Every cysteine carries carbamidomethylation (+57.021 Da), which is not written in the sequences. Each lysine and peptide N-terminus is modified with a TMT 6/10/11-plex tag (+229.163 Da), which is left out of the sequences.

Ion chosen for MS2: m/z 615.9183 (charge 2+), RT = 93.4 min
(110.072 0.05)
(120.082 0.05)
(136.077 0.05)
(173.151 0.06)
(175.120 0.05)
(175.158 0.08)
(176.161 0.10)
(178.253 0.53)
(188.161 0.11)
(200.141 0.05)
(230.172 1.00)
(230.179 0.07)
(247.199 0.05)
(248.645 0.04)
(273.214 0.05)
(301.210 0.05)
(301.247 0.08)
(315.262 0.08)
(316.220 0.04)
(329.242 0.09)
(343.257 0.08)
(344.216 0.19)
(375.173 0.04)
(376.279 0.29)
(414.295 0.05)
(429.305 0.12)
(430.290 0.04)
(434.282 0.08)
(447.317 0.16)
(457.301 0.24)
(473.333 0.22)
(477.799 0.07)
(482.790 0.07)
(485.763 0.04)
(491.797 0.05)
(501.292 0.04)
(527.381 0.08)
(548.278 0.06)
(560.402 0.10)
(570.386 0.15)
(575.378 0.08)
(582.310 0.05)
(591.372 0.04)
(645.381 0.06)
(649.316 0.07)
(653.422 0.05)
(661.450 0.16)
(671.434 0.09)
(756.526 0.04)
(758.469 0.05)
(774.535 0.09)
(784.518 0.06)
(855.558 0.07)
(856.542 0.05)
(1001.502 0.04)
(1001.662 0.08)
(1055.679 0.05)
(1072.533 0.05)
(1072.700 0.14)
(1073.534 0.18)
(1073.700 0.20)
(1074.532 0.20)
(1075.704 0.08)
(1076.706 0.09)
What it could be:
* NLLTLAK [0.99]
Precursor mass error: +8.7 ppm | Bond coverage: 6 of 6 | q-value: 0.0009 | Observed mass: 1229.822 Da
Peaks accounted for: 230.172 intact tag; 376.279 y1; 457.301 b2; 344.216 b1; 661.450 y4; 447.317 y2; 570.386 b3; 429.305 a2; 560.402 y3; 671.434 b4; 774.535 y5; 855.558 b6; 784.518 b5; 653.422 b4-H2O; 316.220 a1; 756.526 y5-H2O; 430.290 y2-NH3

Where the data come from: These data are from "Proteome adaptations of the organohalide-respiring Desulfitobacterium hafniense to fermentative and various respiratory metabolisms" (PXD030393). The sample was prepared from Desulfitobacterium hafniense DCB-2. Experimental condition: strain: DCB-2; material: cells; extract: OFF-Gel peptide fraction; fraction: 12. The protease here was trypsin. Fragmentation by HCD; spectra measured on Orbitrap Fusion Lumos.